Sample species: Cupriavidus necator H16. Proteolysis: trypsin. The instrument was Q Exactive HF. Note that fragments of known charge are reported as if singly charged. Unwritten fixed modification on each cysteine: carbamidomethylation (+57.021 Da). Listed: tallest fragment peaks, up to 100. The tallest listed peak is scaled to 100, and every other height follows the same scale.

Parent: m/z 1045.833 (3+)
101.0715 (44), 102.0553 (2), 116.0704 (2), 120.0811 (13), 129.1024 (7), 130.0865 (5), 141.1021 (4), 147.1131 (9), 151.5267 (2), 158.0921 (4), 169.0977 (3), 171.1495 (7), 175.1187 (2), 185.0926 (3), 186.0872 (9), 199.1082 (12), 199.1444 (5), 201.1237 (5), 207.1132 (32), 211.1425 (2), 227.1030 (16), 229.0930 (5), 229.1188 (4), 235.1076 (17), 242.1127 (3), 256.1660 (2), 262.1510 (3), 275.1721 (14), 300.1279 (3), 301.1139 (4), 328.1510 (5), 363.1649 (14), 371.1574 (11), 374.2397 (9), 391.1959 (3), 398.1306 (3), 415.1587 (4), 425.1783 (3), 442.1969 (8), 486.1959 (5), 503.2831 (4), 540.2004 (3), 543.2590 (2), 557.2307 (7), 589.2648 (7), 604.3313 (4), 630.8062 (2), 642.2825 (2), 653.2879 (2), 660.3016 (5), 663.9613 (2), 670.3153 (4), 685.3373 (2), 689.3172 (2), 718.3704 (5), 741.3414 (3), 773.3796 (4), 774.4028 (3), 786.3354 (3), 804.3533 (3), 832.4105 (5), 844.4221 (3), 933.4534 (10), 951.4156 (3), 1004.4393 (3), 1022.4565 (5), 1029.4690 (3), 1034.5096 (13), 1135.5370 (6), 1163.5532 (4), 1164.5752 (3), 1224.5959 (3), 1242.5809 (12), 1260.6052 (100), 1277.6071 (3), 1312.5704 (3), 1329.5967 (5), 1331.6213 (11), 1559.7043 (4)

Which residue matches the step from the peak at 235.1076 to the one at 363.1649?
Difference 128.0573, in line with glutamine (Q) (residue mass 128.0586).

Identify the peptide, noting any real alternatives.
SFQPSGEAFALAANNADLAPETTNNTEVGAK (0.99)

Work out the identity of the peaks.
101.07 imm Q; 102.06 imm E; 120.08 imm F; 129.10 y1-H2O; 130.09 y1-NH3; 141.10 AP-CO internal; 147.11 y1; 158.09 AN-CO internal; 169.10 AP internal; 185.09 PS internal; 186.09 AN internal; 199.11 PE-CO internal; 201.12 y2-NH3; 207.11 a2; 227.10 PE internal; 229.09 NN internal; 229.12 DL internal; 235.11 b2; 242.11 PSG internal; 256.17 ALA internal; 275.17 y3; 300.13 ANN internal; 301.11 NAD internal; 328.15 PET internal; 363.16 b3; 371.16 PSGE internal; 374.24 y4; 415.16 NNAD internal; 503.28 y5; 589.26 PSGEAF internal; 604.33 y6; 630.81 y12++; 718.37 y7; 786.34 b8-H2O; 804.35 b8; 832.41 y8; 933.45 y9; 951.42 b9; 1004.44 b10-H2O; 1022.46 b10; 1034.51 y10; 1135.54 b11; 1163.55 y11; 1242.58 y12-H2O; 1260.61 y12; 1277.61 b13; 1331.62 y13; 1559.70 b16-NH3

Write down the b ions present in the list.
b2, b3, b8, b9, b10, b11 and b13.

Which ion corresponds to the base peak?
Peak m/z 1260.6052 -> y12: the last 12 residues (PETTNNTEVGAK), charge 1+.